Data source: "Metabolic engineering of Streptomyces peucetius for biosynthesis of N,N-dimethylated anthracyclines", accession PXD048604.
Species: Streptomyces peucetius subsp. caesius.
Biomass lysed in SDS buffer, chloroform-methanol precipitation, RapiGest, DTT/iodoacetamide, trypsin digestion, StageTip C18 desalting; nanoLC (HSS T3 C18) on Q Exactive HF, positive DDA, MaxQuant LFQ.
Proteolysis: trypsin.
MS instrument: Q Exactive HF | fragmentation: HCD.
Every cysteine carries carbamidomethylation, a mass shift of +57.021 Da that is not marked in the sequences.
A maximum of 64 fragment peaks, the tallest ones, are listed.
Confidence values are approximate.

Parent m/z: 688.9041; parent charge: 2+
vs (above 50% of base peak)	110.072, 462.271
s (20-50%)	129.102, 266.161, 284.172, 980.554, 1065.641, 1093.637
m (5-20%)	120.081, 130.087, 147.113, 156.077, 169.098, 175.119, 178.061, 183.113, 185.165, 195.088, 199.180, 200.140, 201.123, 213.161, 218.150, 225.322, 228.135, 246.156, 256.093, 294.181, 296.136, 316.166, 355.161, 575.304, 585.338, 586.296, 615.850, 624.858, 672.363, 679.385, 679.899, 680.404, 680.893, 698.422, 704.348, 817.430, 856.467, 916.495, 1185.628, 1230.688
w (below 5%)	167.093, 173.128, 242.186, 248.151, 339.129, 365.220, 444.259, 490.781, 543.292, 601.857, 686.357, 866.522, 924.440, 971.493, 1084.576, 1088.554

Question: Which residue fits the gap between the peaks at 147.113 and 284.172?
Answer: For a gap of 137.059, the match is histidine (H), with residue mass 137.059.

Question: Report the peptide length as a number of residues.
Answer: Peptide length = 12 residues.

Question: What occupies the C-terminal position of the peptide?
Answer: It is lysine (K).

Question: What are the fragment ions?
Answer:
ion	m/z
y1 +K	147.113
y2 +H	284.172
y6	679.385
b2 +VT	201.123
b5 +LDR	585.338
b6 +I	698.422
b8 +PA	866.522
b9 +N	980.554
b9++	490.781
b10 +I	1093.637
b11 +H	1230.688
b11++	615.850
y1-H2O	129.102
y1-NH3	130.087
y2-H2O	266.161
b2-H2O	183.113
a2	173.128
a10	1065.641
p-H2O++	679.899
immonium H	110.072
p-H2O++ M+1	680.404

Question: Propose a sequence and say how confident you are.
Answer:
- VTLDRIPANIHK | confident, 99%

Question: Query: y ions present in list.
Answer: y1, y2 and y6.

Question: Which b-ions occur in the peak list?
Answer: b2, b5, b6, b8, b9, b10 and b11.